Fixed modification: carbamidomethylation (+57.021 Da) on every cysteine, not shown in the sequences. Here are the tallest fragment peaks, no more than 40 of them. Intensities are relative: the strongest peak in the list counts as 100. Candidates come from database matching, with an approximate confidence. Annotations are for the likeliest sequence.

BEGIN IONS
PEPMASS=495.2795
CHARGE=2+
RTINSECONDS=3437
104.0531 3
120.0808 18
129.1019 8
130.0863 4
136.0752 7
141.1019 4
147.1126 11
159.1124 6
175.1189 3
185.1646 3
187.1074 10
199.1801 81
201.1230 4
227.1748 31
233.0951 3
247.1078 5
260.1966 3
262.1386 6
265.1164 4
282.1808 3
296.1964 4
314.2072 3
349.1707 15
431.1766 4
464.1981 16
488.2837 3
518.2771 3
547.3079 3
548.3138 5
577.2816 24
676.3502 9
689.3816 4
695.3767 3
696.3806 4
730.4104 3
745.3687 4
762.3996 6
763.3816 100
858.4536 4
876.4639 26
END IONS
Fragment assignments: 147.1126 y1 +K | 262.1386 y2 +D | 349.1707 y3 +S | 464.1981 y4 +D | 577.2816 y5 +L | 676.3502 y6 +V | 763.3816 y7 +S | 876.4639 y8 +L | 227.1748 b2 +IL | 314.2072 b3 +S | 129.1019 y1-H2O | 130.0863 y1-NH3 | 745.3687 y7-H2O | 858.4536 y8-H2O | 296.1964 b3-H2O | 199.1801 a2 | 159.1124 int. SV-CO | 187.1074 int. SV | 201.1230 int. LS | 431.1766 int. LDSD
Possible sequences:
1) ILSVLDSDK, probability 0.99
Modified residues: none
Error: +0.4 ppm
Explained intensity: 81%
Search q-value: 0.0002
Source protein: Uncharacterized protein (AXG93_961s1000, A0A176VRU1)
Protein positions: 1461-1469

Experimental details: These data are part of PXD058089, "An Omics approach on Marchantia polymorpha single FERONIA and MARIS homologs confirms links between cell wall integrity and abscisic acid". The origin of the sample is Marchantia polymorpha. Sample details: run type: fraction series; material: thallus with rhizoids; pooled conditions: Tak-1, Tak-2, Mpfer-1, Mpmri-1; extract: strong cation exchange fractionation; fraction: SCX fraction 6. Digestion protease: trypsin. Acquisition details: instrument Q Exactive Plus, fragmentation HCD.